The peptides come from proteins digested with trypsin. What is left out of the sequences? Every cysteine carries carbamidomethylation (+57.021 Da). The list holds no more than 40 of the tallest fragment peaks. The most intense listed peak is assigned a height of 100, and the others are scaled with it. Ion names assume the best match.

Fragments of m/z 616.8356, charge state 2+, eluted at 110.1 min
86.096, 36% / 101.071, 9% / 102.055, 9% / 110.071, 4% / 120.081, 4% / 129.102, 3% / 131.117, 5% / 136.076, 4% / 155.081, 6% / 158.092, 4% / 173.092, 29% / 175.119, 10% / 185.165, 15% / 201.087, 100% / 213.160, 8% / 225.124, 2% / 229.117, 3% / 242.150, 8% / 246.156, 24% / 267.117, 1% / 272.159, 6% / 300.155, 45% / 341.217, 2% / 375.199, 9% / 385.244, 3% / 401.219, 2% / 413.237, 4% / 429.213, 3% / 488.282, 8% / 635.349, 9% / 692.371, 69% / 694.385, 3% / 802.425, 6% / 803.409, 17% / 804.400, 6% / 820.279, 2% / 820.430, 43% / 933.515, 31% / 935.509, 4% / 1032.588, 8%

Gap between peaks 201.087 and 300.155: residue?
The gap amounts to 99.068; the matching residue is valine (V) at residue mass 99.068.

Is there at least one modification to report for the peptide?
No, none to report.

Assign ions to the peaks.
175.119,y1
246.156,y2
375.199,y3
488.282,y4
635.349,y5
692.371,y6
820.430,y7
933.515,y8
1032.588,y9
201.087,b2
300.155,b3
413.237,b4
158.092,y1-NH3
802.425,y7-H2O
803.409,y7-NH3
173.092,a2
272.159,a3
385.244,a4
185.165,internal VL-CO
213.160,internal VL
229.117,internal EV
242.150,internal LQ
341.217,internal VLQ
86.096,L/I immonium
101.071,Q immonium
102.055,E immonium
120.081,F immonium

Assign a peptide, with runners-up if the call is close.
AEVLQGFLEAR
ID confidence: 99%
Not ruled out: none found

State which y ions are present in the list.
y1, y2, y3, y4, y5, y6, y7, y8 and y9.

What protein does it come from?
36 kDa antigen (HP_1488, P94851, Helicobacter pylori), residues 35 to 45.

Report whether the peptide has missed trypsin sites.
None were missed.

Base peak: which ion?
The signal at m/z 201.087 is annotated b2: the first 2 residues (AE), charge 1+.